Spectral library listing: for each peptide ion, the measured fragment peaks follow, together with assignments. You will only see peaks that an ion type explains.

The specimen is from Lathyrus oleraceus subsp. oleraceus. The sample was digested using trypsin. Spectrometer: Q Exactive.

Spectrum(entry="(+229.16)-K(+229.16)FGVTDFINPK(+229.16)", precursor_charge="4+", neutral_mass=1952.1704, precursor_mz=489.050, x=[1106.661, 473.328, 376.275, 120.081, 230.170, 791.518, 862.592, 1225.737, 890.586, 991.635, 1253.730, 1088.651, 587.428, 587.372, 706.498, 973.623, 734.496, 559.434, 963.640, 763.522], I=[1.000, 0.299, 0.136, 0.117, 0.098, 0.095, 0.090, 0.083, 0.071, 0.060, 0.053, 0.030, 0.027, 0.026, 0.022, 0.018, 0.018, 0.016, 0.013, 0.010], ann=["b(6)", "y(2)", "y(1)", "F immonium", "intact tag", "b(3)", "a(4)", "a(7)", "b(4)", "b(5)", "b(7)", "b(6)-H2O", "b(1)", "y(3)", "a(2)", "b(5)-H2O", "b(2)", "a(1)", "a(5)", "a(3)"])
Certainty: 99%

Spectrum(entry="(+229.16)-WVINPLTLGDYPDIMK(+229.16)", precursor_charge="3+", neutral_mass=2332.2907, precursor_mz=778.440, x=[742.445, 515.318, 628.402, 832.480, 230.170, 507.316, 376.276, 620.401, 416.250, 213.087, 294.181, 136.075, 735.427, 839.497, 714.448, 187.144, 183.149, 1053.630, 1035.622, 487.323, 312.192, 952.584, 185.092, 215.139, 388.254, 326.171, 1167.591, 211.144, 995.539, 286.140, 600.404, 228.134, 924.588, 376.150, 597.323, 1110.571, 1338.769], I=[1.000, 0.436, 0.348, 0.347, 0.321, 0.275, 0.265, 0.217, 0.214, 0.164, 0.151, 0.136, 0.105, 0.087, 0.081, 0.078, 0.075, 0.071, 0.061, 0.057, 0.057, 0.055, 0.053, 0.052, 0.042, 0.042, 0.038, 0.036, 0.032, 0.030, 0.027, 0.023, 0.020, 0.017, 0.015, 0.014, 0.014], ann=["b(4)", "b(2)", "b(3)", "y(5)", "intact tag", "y(2)", "y(1)", "y(3)", "b(1)", "int. PD", "int. PLT-H2O", "Y immonium", "y(4)", "b(5)", "a(4)", "int. LT-CO", "int. PL-CO", "b(7)", "b(7)-H2O", "a(2)", "int. PLT", "b(6)", "int. PD-CO", "int. LT", "a(1)", "int. PDI", "y(8)", "int. PL", "y(6)", "int. LGD", "a(3)", "int. IN", "a(6)", "int. DYP", "int. PLTLGD", "y(7)", "b(10)"])
Certainty: 99%

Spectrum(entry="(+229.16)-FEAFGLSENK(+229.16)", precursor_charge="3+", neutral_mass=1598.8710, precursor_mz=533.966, x=[577.318, 781.407, 506.281, 230.170, 490.318, 724.386, 120.081, 376.275, 706.392, 696.391, 377.238, 549.323, 619.361, 478.286, 189.087, 473.292, 349.243, 217.082, 601.350, 866.496, 753.413, 894.490, 559.307, 199.071, 688.382, 963.516, 183.113, 201.123, 173.128, 689.367], I=[1.000, 0.943, 0.858, 0.785, 0.600, 0.515, 0.448, 0.376, 0.305, 0.238, 0.228, 0.197, 0.196, 0.182, 0.155, 0.155, 0.117, 0.086, 0.076, 0.069, 0.059, 0.049, 0.045, 0.045, 0.042, 0.038, 0.034, 0.029, 0.028, 0.026], ann=["b(3)", "b(5)", "b(2)", "intact tag", "y(2)", "b(4)", "F immonium", "y(1)", "y(4)", "a(4)", "b(1)", "a(3)", "y(3)", "a(2)", "int. SE-CO", "y(2)-NH3", "a(1)", "int. SE", "y(3)-H2O", "a(6)", "a(5)", "b(6)", "b(3)-H2O", "int. SE-H2O", "y(4)-H2O", "b(7)-H2O", "int. LS-H2O", "int. LS", "int. LS-CO", "y(4)-NH3"])
Certainty: 99%

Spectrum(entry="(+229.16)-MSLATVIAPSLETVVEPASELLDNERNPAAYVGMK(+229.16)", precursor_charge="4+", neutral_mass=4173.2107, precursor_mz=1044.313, x=[832.479, 1016.600, 733.413, 945.566, 2304.191, 230.170, 2532.299, 564.339, 814.469, 632.364, 715.400, 280.166, 376.274, 427.218, 185.092, 201.123, 663.407, 561.329, 136.076, 167.082, 1065.600, 298.176, 789.915, 169.097, 141.102, 448.244, 498.258, 238.119, 826.470, 804.482, 173.128, 256.129, 1217.128, 361.212], I=[1.000, 0.964, 0.846, 0.837, 0.693, 0.444, 0.381, 0.345, 0.338, 0.308, 0.249, 0.212, 0.198, 0.196, 0.179, 0.165, 0.151, 0.138, 0.136, 0.136, 0.122, 0.111, 0.109, 0.101, 0.096, 0.095, 0.088, 0.087, 0.082, 0.080, 0.073, 0.069, 0.067, 0.065], ann=["b(6)", "b(8)", "b(5)", "b(7)", "y(19)", "intact tag", "y(21)", "y(3)", "b(6)-H2O", "b(4)", "b(5)-H2O", "int. PSL-H2O", "y(1)", "int. PSLE", "int. PS", "int. SL", "y(4)", "b(3)", "Y immonium", "int. PS-H2O", "y(8)", "int. PSL", "y(12)++", "int. AP", "int. AP-CO", "b(2)", "int. PASEL", "int. APS-H2O", "y(5)", "a(6)", "int. SL-CO", "int. APS", "y(20)++", "b(1)"])
Certainty: 99%